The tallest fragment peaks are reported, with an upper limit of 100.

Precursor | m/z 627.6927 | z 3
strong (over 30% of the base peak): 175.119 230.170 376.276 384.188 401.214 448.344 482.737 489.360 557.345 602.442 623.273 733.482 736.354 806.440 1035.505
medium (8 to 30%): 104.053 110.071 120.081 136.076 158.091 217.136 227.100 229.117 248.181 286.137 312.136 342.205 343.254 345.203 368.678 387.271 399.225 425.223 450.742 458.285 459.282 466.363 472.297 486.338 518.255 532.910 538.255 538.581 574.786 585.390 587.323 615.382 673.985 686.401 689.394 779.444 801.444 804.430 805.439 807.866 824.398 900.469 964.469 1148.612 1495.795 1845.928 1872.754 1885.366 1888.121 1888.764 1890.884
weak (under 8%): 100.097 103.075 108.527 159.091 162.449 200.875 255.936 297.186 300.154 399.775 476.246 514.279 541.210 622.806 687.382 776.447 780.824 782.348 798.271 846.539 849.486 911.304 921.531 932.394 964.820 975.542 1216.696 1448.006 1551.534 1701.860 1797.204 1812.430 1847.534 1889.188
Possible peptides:
  [TMT6plex]-DMM[Oxidation]LLDALMLLK[TMT6plex] (likely)
  [TMT6plex]-DM[Oxidation]MLLDALMLLK[TMT6plex] (unlikely)
Too few site-determining ions to place the modification firmly.
Matched peaks (top candidate):
  376.276 y1
  489.360 y2
  602.442 y3
  733.482 y4
  345.203 b1
  476.246 b2
  623.273 b3
  736.354 b4
  964.469 b6
  1035.505 b7
  900.469 b6-CH4SO
  300.154 internal-LDA
  342.205 internal-LLD
  104.053 immonium M
  230.170 whole tag

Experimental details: Enzyme: trypsin. Method used for fragmentation: HCD.